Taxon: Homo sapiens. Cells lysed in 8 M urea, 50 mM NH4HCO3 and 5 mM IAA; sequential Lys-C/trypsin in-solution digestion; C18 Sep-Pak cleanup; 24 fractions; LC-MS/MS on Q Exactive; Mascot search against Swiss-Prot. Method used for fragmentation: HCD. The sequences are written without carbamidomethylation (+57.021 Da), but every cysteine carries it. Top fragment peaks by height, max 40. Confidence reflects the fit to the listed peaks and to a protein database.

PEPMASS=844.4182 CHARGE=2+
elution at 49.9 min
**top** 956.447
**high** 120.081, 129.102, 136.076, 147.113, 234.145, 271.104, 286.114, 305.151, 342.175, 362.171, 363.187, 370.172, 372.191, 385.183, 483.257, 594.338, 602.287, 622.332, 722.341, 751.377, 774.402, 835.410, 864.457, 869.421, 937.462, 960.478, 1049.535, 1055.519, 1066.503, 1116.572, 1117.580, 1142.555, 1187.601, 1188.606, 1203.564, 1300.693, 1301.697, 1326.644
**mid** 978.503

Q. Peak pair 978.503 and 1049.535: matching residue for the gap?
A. Measured gap 71.032 versus residue mass 71.037: a match to alanine (A).

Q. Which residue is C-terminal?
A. K (lysine).

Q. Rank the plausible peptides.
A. [-17.0265]-QFLIHELNAFEESK
P(correct): 0.99
Alternatives: none

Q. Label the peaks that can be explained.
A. y9 = 1066.503 | y10++ = 602.287 | y10 = 1203.564 | y2 = 234.145 | b6 = 751.377 | b9 = 1049.535 | y8 = 937.462 | b5 = 622.332 | y1-H2O = 129.102 | b7 = 864.457 | b3 = 372.191 | p-H2O++ = 835.410 | y1 = 147.113 | imm F = 120.081 | y3 = 363.187 | a5 = 594.338 | b8 = 978.503

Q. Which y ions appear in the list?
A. y1, y2, y3, y8, y9 and y10.